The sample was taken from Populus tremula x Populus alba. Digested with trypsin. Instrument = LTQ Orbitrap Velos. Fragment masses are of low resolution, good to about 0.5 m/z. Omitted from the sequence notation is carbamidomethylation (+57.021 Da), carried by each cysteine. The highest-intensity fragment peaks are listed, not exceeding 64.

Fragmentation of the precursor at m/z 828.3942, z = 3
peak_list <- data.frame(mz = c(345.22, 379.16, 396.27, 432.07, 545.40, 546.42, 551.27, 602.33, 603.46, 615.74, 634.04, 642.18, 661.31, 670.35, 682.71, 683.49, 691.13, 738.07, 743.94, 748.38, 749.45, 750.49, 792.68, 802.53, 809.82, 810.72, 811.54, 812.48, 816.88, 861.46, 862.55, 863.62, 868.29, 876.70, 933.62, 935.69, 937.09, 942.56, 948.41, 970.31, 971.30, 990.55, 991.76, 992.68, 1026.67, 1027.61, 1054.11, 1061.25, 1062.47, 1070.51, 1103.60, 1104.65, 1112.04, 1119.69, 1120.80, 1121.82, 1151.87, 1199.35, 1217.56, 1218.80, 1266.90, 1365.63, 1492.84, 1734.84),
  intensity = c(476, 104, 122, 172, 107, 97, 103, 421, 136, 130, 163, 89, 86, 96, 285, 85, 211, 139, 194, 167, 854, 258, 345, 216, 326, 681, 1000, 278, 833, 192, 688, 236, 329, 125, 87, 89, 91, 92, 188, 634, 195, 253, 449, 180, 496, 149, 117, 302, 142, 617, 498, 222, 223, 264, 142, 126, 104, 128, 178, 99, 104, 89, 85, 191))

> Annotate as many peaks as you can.
345.22 -> y3, 545.40 -> y5, 602.33 -> y6, 749.45 -> y7, 862.55 -> y8, 991.76 -> y9, 1119.69 -> y10, 634.04 -> y11²⁺, 691.13 -> y12²⁺, 876.70 -> y15²⁺, 861.46 -> b8, 990.55 -> b9, 1103.60 -> b10, 1217.56 -> b11, 811.54 -> b14²⁺, 1734.84 -> b15, 868.29 -> b15²⁺, 970.31 -> b17²⁺, 1026.67 -> b18²⁺, 738.07 -> b13-H2O²⁺, 802.53 -> b14-H2O²⁺, 1061.25 -> b19-H2O²⁺, 603.46 -> y6+i, 750.49 -> y7+i, 863.62 -> y8+i, 992.68 -> y9+i, 1104.65 -> b10+i

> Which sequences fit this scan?
LPGDM(ox)TTEELNM(ox)QEIFGLSTPK (very strong)

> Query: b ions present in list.
b8, b9, b10, b11, b14, b15, b17 and b18.

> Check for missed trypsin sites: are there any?
None.